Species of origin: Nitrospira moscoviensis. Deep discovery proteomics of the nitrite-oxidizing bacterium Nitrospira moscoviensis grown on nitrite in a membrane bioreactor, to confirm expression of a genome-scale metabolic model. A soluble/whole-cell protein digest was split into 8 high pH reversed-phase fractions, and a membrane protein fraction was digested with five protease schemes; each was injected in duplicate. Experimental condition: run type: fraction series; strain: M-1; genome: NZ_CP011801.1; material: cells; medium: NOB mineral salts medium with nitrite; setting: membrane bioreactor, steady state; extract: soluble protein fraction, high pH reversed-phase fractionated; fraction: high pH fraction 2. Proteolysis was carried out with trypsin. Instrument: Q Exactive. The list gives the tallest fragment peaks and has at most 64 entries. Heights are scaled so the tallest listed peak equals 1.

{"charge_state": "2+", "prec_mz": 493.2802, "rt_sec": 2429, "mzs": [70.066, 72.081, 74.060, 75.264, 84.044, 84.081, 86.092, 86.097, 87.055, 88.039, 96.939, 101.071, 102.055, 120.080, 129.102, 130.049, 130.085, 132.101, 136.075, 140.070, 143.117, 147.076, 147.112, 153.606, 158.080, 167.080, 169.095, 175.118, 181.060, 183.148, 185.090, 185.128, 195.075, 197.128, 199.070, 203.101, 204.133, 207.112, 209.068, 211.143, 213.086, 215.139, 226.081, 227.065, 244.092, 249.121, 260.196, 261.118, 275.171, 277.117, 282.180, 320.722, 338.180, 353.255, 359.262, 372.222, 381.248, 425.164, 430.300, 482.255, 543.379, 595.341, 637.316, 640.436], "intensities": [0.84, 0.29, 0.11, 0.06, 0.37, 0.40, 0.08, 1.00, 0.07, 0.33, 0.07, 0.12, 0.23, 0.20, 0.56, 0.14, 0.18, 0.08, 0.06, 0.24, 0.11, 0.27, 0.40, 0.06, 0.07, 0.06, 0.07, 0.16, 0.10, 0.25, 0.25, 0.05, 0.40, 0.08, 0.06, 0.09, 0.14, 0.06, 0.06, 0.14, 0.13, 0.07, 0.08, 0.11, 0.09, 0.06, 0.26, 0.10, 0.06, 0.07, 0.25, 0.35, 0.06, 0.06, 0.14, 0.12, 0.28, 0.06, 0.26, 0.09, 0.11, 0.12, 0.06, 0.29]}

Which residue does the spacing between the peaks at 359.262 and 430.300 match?
The spacing of 71.038 matches alanine (A), whose residue mass is 71.037.

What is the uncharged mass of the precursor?
Take the m/z, subtract 1.00728, multiply what remains by 2, and you get 984.546 Da.

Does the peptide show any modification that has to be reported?
No, none.

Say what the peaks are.
y1 (147.112) | y2 (260.196) | y3 (359.262) | y4 (430.300) | y5 (543.379) | y6 (640.436) | y6^2 (320.722) | y1-H2O (129.102) | y1-NH3 (130.085) | b2-H2O (213.086) | b4-H2O (425.164) | a1 (102.055) | a2 (203.101) | int. PIA (282.180) | int. PIAV (381.248) | imm P (70.066) | imm V (72.081) | imm T (74.060) | imm E-H2O (84.044) | imm K-NH3 (84.081) | imm L/I (86.097) | imm D (88.039)

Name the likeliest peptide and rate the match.
ETDPIAVIK
Confidence: 0.99
Not ruled out: none

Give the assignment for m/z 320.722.
m/z: 320.722 | Ion: y6^2 | Description: the last 6 residues (PIAVIK), charge 2+

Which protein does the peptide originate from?
Phosphate transport regulator (NITMOv2_0712, A0A0K2G864), residues 167 to 175.

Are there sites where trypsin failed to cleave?
None were missed.